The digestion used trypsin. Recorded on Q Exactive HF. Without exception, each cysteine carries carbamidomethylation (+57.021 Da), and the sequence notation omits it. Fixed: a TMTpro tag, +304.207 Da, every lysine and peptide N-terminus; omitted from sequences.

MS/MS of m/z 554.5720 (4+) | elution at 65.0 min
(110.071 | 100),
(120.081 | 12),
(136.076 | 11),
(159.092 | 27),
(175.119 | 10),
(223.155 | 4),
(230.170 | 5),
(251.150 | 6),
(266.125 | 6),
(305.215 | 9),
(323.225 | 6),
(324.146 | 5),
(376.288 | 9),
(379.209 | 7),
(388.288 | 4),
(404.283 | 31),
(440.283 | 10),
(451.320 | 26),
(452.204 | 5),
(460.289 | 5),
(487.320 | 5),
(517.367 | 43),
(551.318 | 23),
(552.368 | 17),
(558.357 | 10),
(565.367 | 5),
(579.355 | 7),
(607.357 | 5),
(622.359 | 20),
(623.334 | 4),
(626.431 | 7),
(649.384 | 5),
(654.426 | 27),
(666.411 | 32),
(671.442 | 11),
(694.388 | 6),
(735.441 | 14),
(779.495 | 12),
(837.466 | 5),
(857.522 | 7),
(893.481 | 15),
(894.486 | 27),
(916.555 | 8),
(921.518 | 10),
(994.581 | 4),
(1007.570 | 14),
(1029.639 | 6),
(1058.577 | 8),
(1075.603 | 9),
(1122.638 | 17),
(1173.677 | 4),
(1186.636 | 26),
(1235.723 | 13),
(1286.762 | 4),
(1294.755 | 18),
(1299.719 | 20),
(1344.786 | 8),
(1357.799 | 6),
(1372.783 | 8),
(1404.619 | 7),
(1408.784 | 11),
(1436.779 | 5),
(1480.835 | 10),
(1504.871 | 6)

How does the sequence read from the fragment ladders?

The uncharged mass of the precursor at m/z 554.5720 (4+) is 2214.259 Da.

The y ladder begins at 19.018 (water plus a proton) and is read from the C-terminus:
y1 451.320: +432.302 = K(+304.21)
y2 552.368: +101.048 = T
y3 666.411: +114.043 = N
y4 779.495: +113.084 = L/I
y5 916.555: +137.060 = H
y6 1029.639: +113.084 = L/I
y8 1294.755: +265.116 = a mass that would fit H + Q
y9 1480.835: +186.080 = W
The last y ion falls 734.43 short of MH+, which corresponds to residues left unassigned

b series (read from the N-terminus; start 1.007, a proton):
b1 404.283: +403.276 = V with the terminal +304.21
b2 551.318: +147.035 = M(+15.99)
b3 622.359: +71.041 = A
b4 735.441: +113.082 = L/I
b5 921.518: +186.077 = W
b6 1058.577: +137.059 = H
b7 1186.636: +128.059 = Q
b8 1299.719: +113.083 = L/I
b9 1436.779: +137.060 = H

Match = VM(ox)ALWHQLHINTK, mass (calc.) = 2214.259 Da. The steps do not tell L from I, so the letters chosen there are not shown by the ladders.

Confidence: 0.99
Explained peaks: {"110.071": "H immonium", "159.092": "W immonium", "223.155": "LH-CO internal", "251.150": "LH internal", "266.125": "HQ internal", "305.215": "cleaved tag", "324.146": "WH internal", "376.288": "a1", "379.209": "HQL internal", "404.283": "b1", "451.320": "y1", "452.204": "WHQ internal", "487.320": "b2-CH4SO", "551.318": "b2", "552.368": "y2", "558.357": "b3-CH4SO", "579.355": "y7^2+", "622.359": "b3", "649.384": "y3-NH3", "666.411": "y3", "671.442": "b4-CH4SO", "735.441": "b4", "779.495": "y4", "857.522": "b5-CH4SO", "916.555": "y5", "921.518": "b5", "994.581": "b6-CH4SO", "1029.639": "y6", "1058.577": "b6", "1122.638": "b7-CH4SO", "1186.636": "b7", "1235.723": "b8-CH4SO", "1294.755": "y8", "1299.719": "b8", "1372.783": "b9-CH4SO", "1408.784": "a9", "1436.779": "b9", "1480.835": "y9"}